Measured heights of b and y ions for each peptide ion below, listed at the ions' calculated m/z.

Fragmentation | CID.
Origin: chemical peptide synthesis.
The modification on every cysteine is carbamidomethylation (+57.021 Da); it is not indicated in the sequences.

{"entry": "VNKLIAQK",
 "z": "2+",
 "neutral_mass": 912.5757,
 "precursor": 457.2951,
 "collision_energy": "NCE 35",
 "peak_list": {"147.113": [10, "y1"], "214.119": [22, "b2"], "275.171": [9, "y2"], "286.692": [1, "y5 2+"], "342.214": [20, "b3"], "346.208": [53, "y3"], "350.739": [27, "y6 2+"], "384.242": [4, "b7 2+"], "407.761": [95, "y7 2+"], "568.382": [30, "b5"], "572.377": [100, "y5"], "639.419": [11, "b6"], "700.472": [73, "y6"], "767.477": [18, "b7"], "814.515": [8, "y7"]}}

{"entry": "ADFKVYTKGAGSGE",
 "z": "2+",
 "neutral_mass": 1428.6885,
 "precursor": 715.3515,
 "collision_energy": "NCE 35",
 "peak_list": {"334.140": [1, "b3"], "349.135": [1, "y4"], "413.211": [1, "b7 2+"], "420.173": [1, "y5"], "462.235": [6, "b4"], "477.194": [5, "y6"], "484.738": [1, "y10 2+"], "541.287": [4, "b10 2+"], "548.785": [10, "y11 2+"], "561.303": [23, "b5"], "605.289": [10, "y7"], "613.314": [10, "b12 2+"], "622.320": [100, "y12 2+"], "641.825": [16, "b13 2+"], "679.833": [11, "y13 2+"], "706.337": [55, "y8"], "724.366": [4, "b6"], "825.414": [5, "b7"], "869.400": [55, "y9"], "953.509": [4, "b8"], "968.468": [42, "y10"], "1010.531": [2, "b9"], "1081.568": [7, "b10"], "1096.563": [3, "y11"], "1138.589": [3, "b11"], "1282.643": [2, "b13"]}}

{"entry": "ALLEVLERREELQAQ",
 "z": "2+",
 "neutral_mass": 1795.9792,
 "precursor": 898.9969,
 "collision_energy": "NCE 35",
 "peak_list": {"298.213": [3, "b3"], "346.172": [1, "y3"], "427.255": [10, "b4"], "459.256": [2, "y4"], "515.275": [46, "y8 2+"], "526.324": [17, "b5"], "540.830": [12, "b9 2+"], "579.797": [1, "y9 2+"], "588.299": [1, "y5"], "605.351": [26, "b10 2+"], "636.339": [2, "y10 2+"], "639.408": [12, "b6"], "669.872": [91, "b11 2+"], "685.873": [69, "y11 2+"], "717.341": [7, "y6"], "726.414": [17, "b12 2+"], "750.394": [7, "y12 2+"], "768.450": [15, "b7"], "790.444": [81, "b13 2+"], "806.936": [8, "y13 2+"], "825.962": [100, "b14 2+"], "863.478": [6, "y14 2+"], "873.442": [19, "y7"], "924.551": [16, "b8"], "1029.544": [59, "y8"], "1080.652": [13, "b9"], "1158.586": [2, "y9"], "1209.695": [4, "b10"], "1271.670": [2, "y10"], "1338.738": [1, "b11"], "1451.822": [1, "b12"]}}

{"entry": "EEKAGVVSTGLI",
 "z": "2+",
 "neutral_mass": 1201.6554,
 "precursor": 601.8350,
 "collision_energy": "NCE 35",
 "peak_list": {"245.186": [5, "y2"], "259.092": [3, "b2"], "302.207": [9, "y3"], "357.195": [12, "b7 2+"], "387.187": [4, "b3"], "403.255": [7, "y4"], "451.235": [15, "b9 2+"], "458.225": [20, "b4"], "479.746": [11, "b10 2+"], "490.287": [49, "y5"], "515.246": [8, "b5"], "536.288": [100, "b11 2+"], "537.314": [55, "y11 2+"], "589.356": [25, "y6"], "614.314": [12, "b6"], "688.424": [5, "y7"], "713.383": [16, "b7"], "745.445": [9, "y8"], "800.415": [7, "b8"], "816.483": [4, "y9"], "901.463": [8, "b9"], "944.578": [8, "y10"], "958.484": [8, "b10"], "1071.568": [8, "b11"], "1073.620": [12, "y11"]}}

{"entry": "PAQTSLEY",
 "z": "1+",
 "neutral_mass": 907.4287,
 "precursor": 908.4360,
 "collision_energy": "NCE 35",
 "peak_list": {"297.156": [24, "b3"], "398.203": [17, "b4"], "424.208": [1, "y3"], "485.235": [13, "b5"], "511.240": [1, "y4"], "598.320": [30, "b6"], "612.288": [6, "y5"], "727.362": [100, "b7"], "740.346": [9, "y6"], "811.383": [2, "y7"]}}

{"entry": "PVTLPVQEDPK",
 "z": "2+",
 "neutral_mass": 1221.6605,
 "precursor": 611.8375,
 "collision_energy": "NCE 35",
 "peak_list": {"197.128": [10, "b2"], "244.166": [33, "y2"], "298.176": [18, "b3"], "359.193": [2, "y3"], "406.711": [2, "y7 2+"], "411.260": [17, "b4"], "488.235": [2, "y4"], "513.777": [1, "y9 2+"], "563.311": [1, "y10 2+"], "715.362": [2, "y6"], "735.440": [1, "b7"], "812.415": [100, "y7"], "864.483": [2, "b8"], "925.499": [16, "y8"], "979.509": [59, "b9"], "1026.547": [60, "y9"], "1125.615": [2, "y10"]}}

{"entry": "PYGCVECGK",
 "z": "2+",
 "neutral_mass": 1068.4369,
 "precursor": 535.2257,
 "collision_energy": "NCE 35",
 "peak_list": {"204.134": [1, "y2"], "261.123": [14, "b2"], "318.145": [5, "b3"], "364.165": [11, "y3"], "478.175": [5, "b4"], "486.699": [7, "y8 2+"], "493.208": [11, "y4"], "577.244": [4, "b5"], "592.276": [9, "y5"], "706.286": [6, "b6"], "752.307": [10, "y6"], "809.328": [100, "y7"], "866.317": [2, "b7"], "923.339": [2, "b8"], "972.391": [22, "y8"]}}

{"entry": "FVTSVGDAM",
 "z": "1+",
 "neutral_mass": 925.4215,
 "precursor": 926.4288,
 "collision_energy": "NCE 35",
 "peak_list": {"348.192": [5, "b3"], "393.144": [1, "y4"], "435.224": [3, "b4"], "492.212": [21, "y5"], "534.292": [21, "b5"], "579.244": [21, "y6"], "591.314": [8, "b6"], "680.292": [33, "y7"], "706.341": [45, "b7"], "777.378": [100, "b8"], "779.360": [2, "y8"]}}

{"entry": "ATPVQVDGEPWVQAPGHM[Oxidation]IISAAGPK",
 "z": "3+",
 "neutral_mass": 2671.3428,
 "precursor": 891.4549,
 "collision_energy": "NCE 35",
 "peak_list": {"497.272": [4, "b5"], "596.340": [12, "b6"], "597.819": [12, "y12 2+"], "633.337": [8, "y13 2+"], "711.367": [8, "b7"], "746.901": [8, "y15 2+"], "768.389": [8, "b8"], "952.988": [8, "y18 2+"], "981.499": [58, "y19 2+"], "1039.012": [100, "y20 2+"], "1088.546": [62, "y21 2+"], "1152.576": [50, "y22 2+"], "1194.630": [15, "y12"], "1202.110": [12, "y23 2+"], "1250.636": [15, "y24 2+"], "1265.667": [4, "y13"]}}

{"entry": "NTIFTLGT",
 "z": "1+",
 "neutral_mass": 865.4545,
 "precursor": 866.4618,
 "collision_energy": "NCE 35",
 "peak_list": {"329.182": [14, "b3"], "391.219": [12, "y4"], "476.250": [16, "b4"], "538.287": [28, "y5"], "577.298": [30, "b5"], "651.371": [9, "y6"], "690.382": [100, "b6"], "747.404": [37, "b7"]}}